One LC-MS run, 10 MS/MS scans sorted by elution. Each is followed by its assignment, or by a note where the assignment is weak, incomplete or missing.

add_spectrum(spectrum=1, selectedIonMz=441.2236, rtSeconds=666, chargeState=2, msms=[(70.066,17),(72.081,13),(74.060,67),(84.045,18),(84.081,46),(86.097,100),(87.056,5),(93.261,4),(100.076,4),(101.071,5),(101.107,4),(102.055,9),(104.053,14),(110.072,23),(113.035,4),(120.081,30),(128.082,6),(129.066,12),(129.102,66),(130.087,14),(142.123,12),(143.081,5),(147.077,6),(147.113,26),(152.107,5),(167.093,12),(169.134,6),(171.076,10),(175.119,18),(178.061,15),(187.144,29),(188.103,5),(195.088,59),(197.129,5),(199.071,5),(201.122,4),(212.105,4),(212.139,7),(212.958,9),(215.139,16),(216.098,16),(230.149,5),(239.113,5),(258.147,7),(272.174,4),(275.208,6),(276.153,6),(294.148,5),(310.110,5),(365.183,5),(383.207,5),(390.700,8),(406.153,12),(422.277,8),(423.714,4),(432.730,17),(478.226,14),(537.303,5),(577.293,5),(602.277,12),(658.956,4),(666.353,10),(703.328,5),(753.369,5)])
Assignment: AGSEFDKK - 0.70; else none of these - 0.30
Observed mass: 880.433 Da
Matched peaks:
y(1): 147.113
y(2): 275.208
y(4): 537.303
y(5): 666.353
y(6): 753.369
b(2): 129.066
b(3): 216.098
y(1)-18: 129.102
y(1)-17: 130.087
a(2): 101.071
a(3): 188.103
imm(E-18): 84.045
imm(K-17): 84.081
imm(K): 101.107
imm(E): 102.055
imm(F): 120.081

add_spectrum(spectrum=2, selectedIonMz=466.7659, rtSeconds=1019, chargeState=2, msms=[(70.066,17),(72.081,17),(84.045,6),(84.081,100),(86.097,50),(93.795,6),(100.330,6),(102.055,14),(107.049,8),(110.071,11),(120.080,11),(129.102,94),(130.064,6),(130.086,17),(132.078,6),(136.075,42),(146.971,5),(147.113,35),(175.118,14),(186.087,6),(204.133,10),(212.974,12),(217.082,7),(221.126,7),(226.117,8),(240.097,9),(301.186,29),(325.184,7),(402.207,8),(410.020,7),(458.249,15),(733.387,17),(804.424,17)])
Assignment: unassigned
Observed mass: 931.517 Da

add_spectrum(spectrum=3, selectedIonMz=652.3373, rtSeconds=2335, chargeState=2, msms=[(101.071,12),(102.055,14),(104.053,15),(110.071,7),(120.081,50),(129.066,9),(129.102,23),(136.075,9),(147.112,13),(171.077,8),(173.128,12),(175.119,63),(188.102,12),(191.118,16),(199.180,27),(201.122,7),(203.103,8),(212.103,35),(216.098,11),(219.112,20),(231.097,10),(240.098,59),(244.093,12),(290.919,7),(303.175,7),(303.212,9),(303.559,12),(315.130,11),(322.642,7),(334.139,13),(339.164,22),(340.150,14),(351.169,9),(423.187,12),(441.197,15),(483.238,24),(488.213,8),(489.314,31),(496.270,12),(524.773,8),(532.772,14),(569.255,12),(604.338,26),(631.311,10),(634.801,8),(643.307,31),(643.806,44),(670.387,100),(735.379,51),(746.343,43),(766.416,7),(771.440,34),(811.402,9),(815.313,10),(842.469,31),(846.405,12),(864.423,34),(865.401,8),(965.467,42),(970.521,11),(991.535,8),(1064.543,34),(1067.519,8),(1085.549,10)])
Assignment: no reliable match
Observed mass: 1302.660 Da

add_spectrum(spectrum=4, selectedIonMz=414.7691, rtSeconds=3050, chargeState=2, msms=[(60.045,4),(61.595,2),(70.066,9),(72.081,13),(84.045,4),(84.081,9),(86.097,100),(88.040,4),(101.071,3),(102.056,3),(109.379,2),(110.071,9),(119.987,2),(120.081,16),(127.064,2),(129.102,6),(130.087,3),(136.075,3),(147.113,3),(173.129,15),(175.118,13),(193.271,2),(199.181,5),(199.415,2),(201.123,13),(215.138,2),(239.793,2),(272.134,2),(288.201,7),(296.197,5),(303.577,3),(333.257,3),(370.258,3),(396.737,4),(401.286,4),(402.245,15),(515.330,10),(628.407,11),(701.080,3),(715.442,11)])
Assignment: LSLNILR - 0.95
Modifications: none
Monoisotopic mass: 827.5229 Da
Backbone bonds with an ion: 6 of 6
Source protein: ubiquitinyl hydrolase 1 (OTUD7A, A0AAA9RS79)
Protein positions: 718-724
Observed mass: 827.524 Da
Order not fixed by the main ion series: none
Matched peaks:
y(1): 175.118
y(2): 288.201
y(3): 401.286
y(4): 515.330
y(5): 628.407
y(6): 715.442
b(2): 201.123
b(3)-18: 296.197
a(2): 173.129
imm(S): 60.045
imm(L/I): 86.097

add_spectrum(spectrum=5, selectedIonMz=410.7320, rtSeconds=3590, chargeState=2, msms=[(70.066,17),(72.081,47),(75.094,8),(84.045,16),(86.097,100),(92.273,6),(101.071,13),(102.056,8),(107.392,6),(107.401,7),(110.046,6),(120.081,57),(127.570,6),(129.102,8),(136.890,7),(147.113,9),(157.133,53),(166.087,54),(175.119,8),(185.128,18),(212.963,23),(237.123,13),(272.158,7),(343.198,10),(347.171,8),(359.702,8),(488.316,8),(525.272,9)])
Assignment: no confident match
Observed mass: 819.449 Da

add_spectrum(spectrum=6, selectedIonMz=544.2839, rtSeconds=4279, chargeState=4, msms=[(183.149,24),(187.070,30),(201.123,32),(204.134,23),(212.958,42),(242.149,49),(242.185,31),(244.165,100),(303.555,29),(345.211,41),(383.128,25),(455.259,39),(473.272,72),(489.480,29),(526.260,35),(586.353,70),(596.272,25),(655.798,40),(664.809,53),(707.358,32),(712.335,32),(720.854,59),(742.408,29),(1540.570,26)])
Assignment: no confident match
Observed mass: 2173.106 Da

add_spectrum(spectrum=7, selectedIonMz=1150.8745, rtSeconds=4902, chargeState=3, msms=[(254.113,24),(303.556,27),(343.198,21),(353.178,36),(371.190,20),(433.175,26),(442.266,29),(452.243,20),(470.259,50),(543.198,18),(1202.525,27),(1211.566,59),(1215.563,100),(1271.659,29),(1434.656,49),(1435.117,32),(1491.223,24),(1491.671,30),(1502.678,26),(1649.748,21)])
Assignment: SPSVVISDDEPGYDLNLFC[Propionamide]IPNHYAEDLEK - 0.60; else none of these - 0.40
Observed mass: 3449.602 Da
Matched peaks:
y(10): 1215.563
y(12): 1502.678
y(13): 1649.748
y(20)^2: 1211.566
y(24)^2: 1434.656
b(4): 371.190
b(5): 470.259
b(3)-18: 254.113
b(4)-18: 353.178
b(5)-18: 452.243
a(4): 343.198
a(5): 442.266

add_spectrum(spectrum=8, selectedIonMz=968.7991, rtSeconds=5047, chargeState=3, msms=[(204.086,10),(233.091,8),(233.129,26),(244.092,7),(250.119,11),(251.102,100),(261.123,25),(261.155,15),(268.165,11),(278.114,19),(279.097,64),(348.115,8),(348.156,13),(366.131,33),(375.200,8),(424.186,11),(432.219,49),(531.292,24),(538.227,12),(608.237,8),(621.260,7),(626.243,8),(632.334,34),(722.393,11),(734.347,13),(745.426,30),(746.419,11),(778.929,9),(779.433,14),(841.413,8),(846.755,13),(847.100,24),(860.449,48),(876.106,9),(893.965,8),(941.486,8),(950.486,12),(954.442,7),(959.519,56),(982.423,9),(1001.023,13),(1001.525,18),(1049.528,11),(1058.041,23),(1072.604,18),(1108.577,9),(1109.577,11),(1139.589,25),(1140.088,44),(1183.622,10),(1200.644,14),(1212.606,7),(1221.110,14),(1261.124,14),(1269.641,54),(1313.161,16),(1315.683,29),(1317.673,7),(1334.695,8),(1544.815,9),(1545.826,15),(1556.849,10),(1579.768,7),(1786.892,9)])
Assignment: unidentified
Observed mass: 2903.375 Da

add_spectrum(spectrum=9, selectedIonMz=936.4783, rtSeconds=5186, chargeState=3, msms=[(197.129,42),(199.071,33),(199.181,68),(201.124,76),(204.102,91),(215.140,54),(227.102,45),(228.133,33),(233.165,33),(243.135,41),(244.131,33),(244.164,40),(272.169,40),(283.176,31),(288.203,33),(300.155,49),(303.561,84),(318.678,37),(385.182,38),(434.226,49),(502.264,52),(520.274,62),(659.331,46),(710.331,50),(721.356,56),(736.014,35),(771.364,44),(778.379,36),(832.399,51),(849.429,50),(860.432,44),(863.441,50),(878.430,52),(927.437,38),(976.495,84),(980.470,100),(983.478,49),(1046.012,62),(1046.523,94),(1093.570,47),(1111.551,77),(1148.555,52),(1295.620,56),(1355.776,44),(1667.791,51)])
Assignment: no peptide assigned
Observed mass: 2806.413 Da

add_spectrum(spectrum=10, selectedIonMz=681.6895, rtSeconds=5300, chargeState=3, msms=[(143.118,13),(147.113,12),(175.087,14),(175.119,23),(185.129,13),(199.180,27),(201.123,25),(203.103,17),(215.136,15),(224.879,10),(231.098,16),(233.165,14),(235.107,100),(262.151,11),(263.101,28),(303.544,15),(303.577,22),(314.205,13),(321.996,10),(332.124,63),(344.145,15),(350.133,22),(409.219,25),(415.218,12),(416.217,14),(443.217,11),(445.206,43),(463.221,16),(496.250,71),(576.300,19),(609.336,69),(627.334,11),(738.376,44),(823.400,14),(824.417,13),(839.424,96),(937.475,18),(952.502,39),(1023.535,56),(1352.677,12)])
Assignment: unknown
Observed mass: 2042.047 Da

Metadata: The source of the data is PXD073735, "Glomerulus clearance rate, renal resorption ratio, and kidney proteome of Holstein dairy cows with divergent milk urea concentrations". The sample material stems from Bos taurus. Sample details: strain: German Holstein; material: kidney cortex and medulla; medium: total mixed ration, 15% crude protein. enzyme=trypsin. Instrument = Q Exactive HF.